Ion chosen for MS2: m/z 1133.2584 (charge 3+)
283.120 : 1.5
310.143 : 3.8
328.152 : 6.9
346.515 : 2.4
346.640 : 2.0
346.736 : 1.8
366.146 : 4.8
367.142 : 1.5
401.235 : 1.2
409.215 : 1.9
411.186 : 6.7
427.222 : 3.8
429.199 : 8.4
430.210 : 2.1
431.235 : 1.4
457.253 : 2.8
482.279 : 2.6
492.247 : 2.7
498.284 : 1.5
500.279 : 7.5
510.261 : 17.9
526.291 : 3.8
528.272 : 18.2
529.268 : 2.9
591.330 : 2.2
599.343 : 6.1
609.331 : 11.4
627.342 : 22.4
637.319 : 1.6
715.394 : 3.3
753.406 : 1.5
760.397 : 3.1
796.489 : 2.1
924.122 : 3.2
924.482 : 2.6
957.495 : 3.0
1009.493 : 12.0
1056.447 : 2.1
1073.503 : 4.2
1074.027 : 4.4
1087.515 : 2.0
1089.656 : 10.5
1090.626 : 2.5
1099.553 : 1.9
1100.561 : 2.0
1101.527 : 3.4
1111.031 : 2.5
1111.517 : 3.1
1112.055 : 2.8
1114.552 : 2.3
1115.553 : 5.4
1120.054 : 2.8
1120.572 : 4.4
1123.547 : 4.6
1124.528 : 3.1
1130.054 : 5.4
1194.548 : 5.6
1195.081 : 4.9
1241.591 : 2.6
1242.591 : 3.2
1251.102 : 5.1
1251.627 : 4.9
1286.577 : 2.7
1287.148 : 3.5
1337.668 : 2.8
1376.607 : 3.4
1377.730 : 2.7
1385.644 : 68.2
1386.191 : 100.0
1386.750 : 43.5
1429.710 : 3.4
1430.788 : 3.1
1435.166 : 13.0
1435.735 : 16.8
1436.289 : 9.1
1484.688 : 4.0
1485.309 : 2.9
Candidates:
1) TPETVVPTALELQ[Deamidated]PSTSTDRPVTSEPTSQATR	good, 85%
Formula: C143H237N39O56 | Calculated monoisotopic mass: 3396.6896 Da | Precursor mass error: +18.7 ppm | Share of listed intensity explained: 49% | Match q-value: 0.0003 | From protein: Mediator of DNA damage checkpoint protein 1 (MDC1, Q14676) | Neutral mass: 3396.753 Da | Stretches of unproven order: P2-E3, E11-L12, P14-R20, P21-E25, P26-R32
Annotation: [(760.397, "y7"), (637.319, "y12++"), (1009.493, "y19++"), (1074.027, "y20++"), (1195.081, "y22++"), (1251.627, "y23++"), (1287.148, "y24++"), (1337.668, "y25++"), (1386.191, "y26++"), (1435.735, "y27++"), (1099.553, "y31+++"), (328.152, "b3"), (429.199, "b4"), (528.272, "b5"), (627.342, "b6"), (457.253, "y4-H2O"), (310.143, "b3-H2O"), (411.186, "b4-H2O"), (510.261, "b5-H2O"), (609.331, "b6-H2O"), (1120.572, "b11-H2O"), (599.343, "a6"), (427.222, "int PETV"), (526.291, "int PETVV")]

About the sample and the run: Source organism: Homo sapiens. Sample conditions: strain: HK-2; material: cells; treatment: sodium oxalate. The peptides result from digestion with trypsin. Setup: Q Exactive, HCD.